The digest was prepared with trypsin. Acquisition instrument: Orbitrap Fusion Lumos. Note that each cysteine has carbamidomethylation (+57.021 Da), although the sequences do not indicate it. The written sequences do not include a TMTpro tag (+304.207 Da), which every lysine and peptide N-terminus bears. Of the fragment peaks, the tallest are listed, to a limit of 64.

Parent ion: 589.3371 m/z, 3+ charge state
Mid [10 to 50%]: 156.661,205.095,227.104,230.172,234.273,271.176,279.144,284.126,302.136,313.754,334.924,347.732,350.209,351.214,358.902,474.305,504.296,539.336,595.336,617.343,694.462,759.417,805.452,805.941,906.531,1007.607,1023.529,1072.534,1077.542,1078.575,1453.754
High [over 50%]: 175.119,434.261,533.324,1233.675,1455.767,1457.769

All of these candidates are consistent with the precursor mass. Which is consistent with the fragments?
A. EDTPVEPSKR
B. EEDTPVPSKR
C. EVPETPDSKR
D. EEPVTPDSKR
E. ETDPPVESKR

C; EVPETPDSKR. Per candidate, the matched b and y ions number 5 for A, 5 for B, 11 for C, 8 for D and 5 for E.

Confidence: 99%
Fragment ions: y1 175.119 | internal PE 227.104 | y3++ 347.732 | b1 434.261 | y6++ 504.296 | b2 533.324 | y8++ 617.343 | y3 694.462 | b4 759.417 | y5 906.531 | b7 1072.534 | y8 1233.675